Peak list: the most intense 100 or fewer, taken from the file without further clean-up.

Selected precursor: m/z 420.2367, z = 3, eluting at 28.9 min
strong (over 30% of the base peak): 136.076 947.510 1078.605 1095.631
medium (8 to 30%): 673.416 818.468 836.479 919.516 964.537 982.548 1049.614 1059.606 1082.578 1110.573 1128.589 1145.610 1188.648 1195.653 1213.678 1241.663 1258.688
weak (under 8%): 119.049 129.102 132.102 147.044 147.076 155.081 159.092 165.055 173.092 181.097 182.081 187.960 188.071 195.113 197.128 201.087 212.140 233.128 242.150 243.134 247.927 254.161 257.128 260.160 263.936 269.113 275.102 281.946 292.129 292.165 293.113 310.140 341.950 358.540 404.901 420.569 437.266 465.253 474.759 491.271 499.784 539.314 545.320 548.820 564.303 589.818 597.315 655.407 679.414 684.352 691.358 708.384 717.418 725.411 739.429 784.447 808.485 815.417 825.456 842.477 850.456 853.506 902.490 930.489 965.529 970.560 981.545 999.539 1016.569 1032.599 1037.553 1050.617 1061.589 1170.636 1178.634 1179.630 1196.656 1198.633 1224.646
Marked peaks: y1 at 132.102; imm. Y at 136.076; a2 at 233.128; y2-18 at 242.150; y2-17 at 243.134; internal PR at 254.161; y2 at 260.160; internal YQ at 292.129; internal YK at 292.165; b7-18^2 at 491.271; internal PRYK at 545.320; b8^2 at 564.303; internal PRYKK at 673.416; y5 at 679.414; b5-17 at 691.358; b5 at 708.384; a6 at 808.485; b6-18 at 818.468; y6-17 at 825.456; b6 at 836.479; y6 at 842.477; b7 at 999.539; y8-17 at 1078.605; y8 at 1095.631; b8-17 at 1110.573; precursor at 1258.688
Top candidate: YPRYKKYQL
Probability correct: 99%
PTMs: none
Elemental formula: C61H91N15O14
Theoretical neutral mass: 1257.6870 Da
Error: +1.0 ppm
Bond coverage: 7 of 8
Protein: Transcription regulator protein BACH2 (BACH2, Q9BYV9)
Position in protein: 228-236
Species: Homo sapiens

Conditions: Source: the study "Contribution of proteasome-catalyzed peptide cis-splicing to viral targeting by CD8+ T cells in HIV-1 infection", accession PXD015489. The specimen is from Homo sapiens. Cells lysed, HLA-I complexes immunoprecipitated with W6/32, peptides acid-eluted, RP-HPLC fractionated (odd/even pools without beta2-microglobulin), label-free LC-MS/MS on Orbitrap Fusion Lumos with de novo sequencing. Recorded for this sample: strain: C8166; material: T cell line cells; treatment: uninfected; extract: HLA class I-bound peptides (W6/32 immunoprecipitation). Proteolytic digestion was not part of the sample preparation. The spectra were recorded on Orbitrap Fusion Lumos.